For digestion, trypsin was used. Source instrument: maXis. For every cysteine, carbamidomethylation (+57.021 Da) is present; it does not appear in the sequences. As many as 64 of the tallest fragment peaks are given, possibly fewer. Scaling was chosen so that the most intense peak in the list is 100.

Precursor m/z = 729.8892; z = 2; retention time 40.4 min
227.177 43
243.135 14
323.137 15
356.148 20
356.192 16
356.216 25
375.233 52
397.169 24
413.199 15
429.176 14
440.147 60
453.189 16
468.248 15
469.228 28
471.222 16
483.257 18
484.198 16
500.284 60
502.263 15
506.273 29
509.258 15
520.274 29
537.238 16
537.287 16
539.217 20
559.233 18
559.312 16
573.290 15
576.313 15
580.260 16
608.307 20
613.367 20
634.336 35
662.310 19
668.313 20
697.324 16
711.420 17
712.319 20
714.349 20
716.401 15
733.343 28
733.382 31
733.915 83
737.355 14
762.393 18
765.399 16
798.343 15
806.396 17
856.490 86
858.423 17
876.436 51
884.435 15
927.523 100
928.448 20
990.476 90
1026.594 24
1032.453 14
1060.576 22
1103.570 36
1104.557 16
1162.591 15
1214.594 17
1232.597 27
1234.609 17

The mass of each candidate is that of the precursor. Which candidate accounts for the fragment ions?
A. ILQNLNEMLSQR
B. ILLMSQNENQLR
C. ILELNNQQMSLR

C (ILELNNQQMSLR). Matched b and y fragment ions: 4 for A, 2 for B and 10 for C.

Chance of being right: 99%
Assignments: 375.233 is y3+, 506.273 is y4+, 634.336 is y5+, 762.393 is y6+, 876.436 is y7+, 990.476 is y8+, 1103.570 is y9+, 1232.597 is y10+, 227.177 is b2+, 356.216 is b3+, 858.423 is y7-H2O+, 1214.594 is y10-H2O+, 471.222 is internal-ELNN